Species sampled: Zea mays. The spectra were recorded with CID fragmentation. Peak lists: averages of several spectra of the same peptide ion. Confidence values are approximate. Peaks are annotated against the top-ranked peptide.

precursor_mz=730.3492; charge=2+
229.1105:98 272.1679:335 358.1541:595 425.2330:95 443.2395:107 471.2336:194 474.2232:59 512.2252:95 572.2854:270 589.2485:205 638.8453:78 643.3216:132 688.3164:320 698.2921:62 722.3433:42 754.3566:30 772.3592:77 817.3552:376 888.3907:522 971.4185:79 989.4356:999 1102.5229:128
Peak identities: 989.4356 y9 | 358.1541 b3 | 888.3907 y8 | 817.3552 y7 | 272.1679 y2 | 688.3164 y6 | 572.2854 b5 | 589.2485 y5 | 471.2336 b4 | 643.3216 b6 | 1102.5229 y10 | 443.2395 a4 | 229.1105 b2 | 971.4185 y9-H2O | 772.3592 b7 | 474.2232 y4 | 754.3566 b7-H2O
Best candidate: LDEITAEVDSDPR (confident)
Mods: none | Calculated monoisotopic mass: 1458.6838 Da | Matched intensity: 92% | Bonds covered: 9 of 12